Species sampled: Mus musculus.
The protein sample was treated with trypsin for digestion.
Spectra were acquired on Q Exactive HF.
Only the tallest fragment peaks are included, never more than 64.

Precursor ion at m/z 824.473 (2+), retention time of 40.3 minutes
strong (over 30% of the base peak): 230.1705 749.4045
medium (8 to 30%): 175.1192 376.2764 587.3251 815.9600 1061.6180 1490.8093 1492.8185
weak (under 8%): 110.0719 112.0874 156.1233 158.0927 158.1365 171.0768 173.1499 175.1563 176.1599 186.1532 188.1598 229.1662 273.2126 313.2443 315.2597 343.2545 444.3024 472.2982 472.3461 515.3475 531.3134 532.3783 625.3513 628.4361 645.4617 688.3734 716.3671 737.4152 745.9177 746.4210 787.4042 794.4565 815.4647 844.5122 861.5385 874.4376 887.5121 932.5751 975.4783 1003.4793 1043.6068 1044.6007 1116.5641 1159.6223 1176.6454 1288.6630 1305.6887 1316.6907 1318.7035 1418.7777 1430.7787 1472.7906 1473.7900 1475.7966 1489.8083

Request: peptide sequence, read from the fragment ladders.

The precursor m/z of 824.473 at charge 2+ translates to a neutral mass of 1646.931 Da.

y ladder, starting at 19.018 for water plus a proton, read from the C-terminus:
y1 376.2764: +357.2586 = K(+229.16)
y2 532.3783: +156.1019 = R
y3 645.4617: +113.0834 = L/I
y? 1176.6454: +531.1837 = an open gap
y? 1305.6887: +129.0433 = E
How far from the last y ion to MH+? 342.25 = L/I with the terminal +229.16

b series, N-terminal end first, starting from the mass of a proton (1.007):
b1 343.2545: +342.2472 = L/I with the terminal +229.16
b2 472.2982: +129.0437 = E
b4 688.3734: +216.0752 = tentatively D + T, or E + S, order unknown
b? 874.4376: +186.0642 = tentatively W, or A + D, or E + G, order unknown
b? 1003.4793: +129.0417 = E
b? 1116.5641: +113.0848 = L/I
The gap from the last b ion to the whole peptide (MH+, less water) is 513.36, which corresponds to tentatively K(+229.16) + R, order unknown

These singly charged ions give only part of the sequence: (+229.16)-LE[216.0752 Da][186.0642 Da]ELRK(+229.16). L is written for L/I.

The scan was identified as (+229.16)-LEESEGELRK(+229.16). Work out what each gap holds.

216.0752: ES, 216.075 by calculation
186.0642: EG, 186.064 by calculation
Whole peptide: calculated 1646.924 Da, measured 1646.931.

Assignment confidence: 0.99
Interpreted peaks: 230.17 (cleaved tag), 376.28 (y1), 815.96 (precursor-NH3^2), 343.25 (b1), 315.26 (a1), 472.30 (b2), 645.46 (y3), 1003.48 (b7), 1305.69 (y9), 1176.65 (y8), 1116.56 (b8), 444.30 (a2), 515.35 (y2-NH3), 874.44 (b6), 815.46 (precursor-H2O^2), 112.09 (immonium R-NH3), 1288.66 (y9-NH3), 688.37 (b4), 628.44 (y3-NH3), 532.38 (y2), 1159.62 (y8-NH3)